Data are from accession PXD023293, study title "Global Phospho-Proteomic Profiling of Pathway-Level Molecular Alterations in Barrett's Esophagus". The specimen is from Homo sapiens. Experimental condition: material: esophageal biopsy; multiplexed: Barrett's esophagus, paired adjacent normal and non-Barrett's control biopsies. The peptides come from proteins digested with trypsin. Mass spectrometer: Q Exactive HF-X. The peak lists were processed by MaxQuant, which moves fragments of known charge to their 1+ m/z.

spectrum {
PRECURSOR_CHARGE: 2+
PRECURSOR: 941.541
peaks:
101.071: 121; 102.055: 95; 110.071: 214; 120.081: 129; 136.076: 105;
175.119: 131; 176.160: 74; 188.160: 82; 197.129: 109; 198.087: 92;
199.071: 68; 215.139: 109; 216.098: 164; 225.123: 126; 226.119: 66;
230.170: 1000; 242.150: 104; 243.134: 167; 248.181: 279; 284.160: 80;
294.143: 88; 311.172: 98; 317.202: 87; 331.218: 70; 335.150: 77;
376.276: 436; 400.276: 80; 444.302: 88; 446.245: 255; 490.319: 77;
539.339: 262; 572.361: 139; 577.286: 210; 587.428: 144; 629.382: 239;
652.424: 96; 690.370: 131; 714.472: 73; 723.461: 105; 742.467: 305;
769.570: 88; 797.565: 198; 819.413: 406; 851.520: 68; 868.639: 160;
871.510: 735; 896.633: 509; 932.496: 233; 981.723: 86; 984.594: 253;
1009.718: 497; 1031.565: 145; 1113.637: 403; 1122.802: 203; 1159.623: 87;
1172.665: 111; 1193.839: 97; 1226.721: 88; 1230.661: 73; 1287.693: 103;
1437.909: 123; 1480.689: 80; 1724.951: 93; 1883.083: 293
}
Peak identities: [(376.28, "y1"), (539.34, "y2"), (652.42, "y3"), (723.46, "y4"), (851.52, "y5"), (317.20, "b1"), (446.25, "b2"), (577.29, "b3"), (690.37, "b4"), (819.41, "b5"), (932.50, "b6"), (1031.57, "b7"), (1159.62, "b8"), (1230.66, "b9"), (101.07, "immonium Q"), (102.06, "immonium E"), (136.08, "immonium Y"), (230.17, "tag ion")]
Match: [TMT6plex]-SEMLEIVQAIYK[TMT6plex]
Probability correct: 0.99
Lower-ranked matches: none
Mods: a TMT 6/10/11-plex tag on the N-terminus and a TMT 6/10/11-plex tag on K12 | Elemental formula: C80[13C]8H146N16[15N]2O24S | Matched intensity: 34% | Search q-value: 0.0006 | Taxon: Homo sapiens | Precursor neutral mass: 1881.067 Da